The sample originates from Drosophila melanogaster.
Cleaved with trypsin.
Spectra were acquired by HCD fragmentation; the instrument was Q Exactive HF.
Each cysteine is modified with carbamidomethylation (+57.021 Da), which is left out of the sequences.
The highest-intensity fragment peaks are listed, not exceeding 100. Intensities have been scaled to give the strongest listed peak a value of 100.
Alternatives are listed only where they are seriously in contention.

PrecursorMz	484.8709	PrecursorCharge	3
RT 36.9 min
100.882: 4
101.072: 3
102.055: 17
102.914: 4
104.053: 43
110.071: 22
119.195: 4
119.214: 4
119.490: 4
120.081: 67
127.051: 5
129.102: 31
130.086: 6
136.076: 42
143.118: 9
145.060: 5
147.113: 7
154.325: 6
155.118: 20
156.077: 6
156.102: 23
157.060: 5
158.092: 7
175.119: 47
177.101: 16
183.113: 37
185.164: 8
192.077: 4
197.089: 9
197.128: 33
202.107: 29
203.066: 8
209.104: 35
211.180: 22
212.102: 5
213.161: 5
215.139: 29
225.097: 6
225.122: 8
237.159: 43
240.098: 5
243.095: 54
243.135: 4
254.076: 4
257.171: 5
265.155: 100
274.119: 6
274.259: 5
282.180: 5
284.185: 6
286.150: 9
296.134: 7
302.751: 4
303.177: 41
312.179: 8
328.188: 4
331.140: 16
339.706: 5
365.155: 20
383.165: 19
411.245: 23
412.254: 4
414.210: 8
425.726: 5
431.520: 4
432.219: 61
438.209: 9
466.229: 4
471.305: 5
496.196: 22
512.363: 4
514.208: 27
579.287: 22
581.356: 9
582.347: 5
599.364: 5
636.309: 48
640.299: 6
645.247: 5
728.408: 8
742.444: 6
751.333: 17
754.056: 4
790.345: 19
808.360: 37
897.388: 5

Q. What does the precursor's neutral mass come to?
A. 1451.591 Da, found by subtracting 1.00728 from the m/z and multiplying the difference by 3.

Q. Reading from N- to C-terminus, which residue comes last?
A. Arginine, i.e. R.

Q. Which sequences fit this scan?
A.
#1 AHSSMMGDGFEQR | 99%

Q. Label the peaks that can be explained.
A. 101.072 immonium Q | 102.055 immonium E | 104.053 immonium M | 110.071 immonium H | 120.081 immonium F | 158.092 y1-17 | 175.119 y1 | 209.104 b2 | 225.097 int(HS) | 286.150 y2-17 | 296.134 b3 | 303.177 y2 | 365.155 b4-18 | 383.165 b4 | 414.210 y3-18 | 432.219 y3 | 496.196 b5-18 | 514.208 b5 | 579.287 y4 | 636.309 y5 | 645.247 b6 | 751.333 y6 | 790.345 y7-18 | 808.360 y7

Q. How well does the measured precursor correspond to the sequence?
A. Using the theoretical m/z of 484.8713, one obtains an error of -0.9 ppm.

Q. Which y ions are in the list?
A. y1, y2, y3, y4, y5, y6 and y7.

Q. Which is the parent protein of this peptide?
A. Phosphoglycerate kinase (Pgk, Q01604), residues 170 to 182.

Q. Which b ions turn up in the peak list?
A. b2, b3, b4, b5 and b6.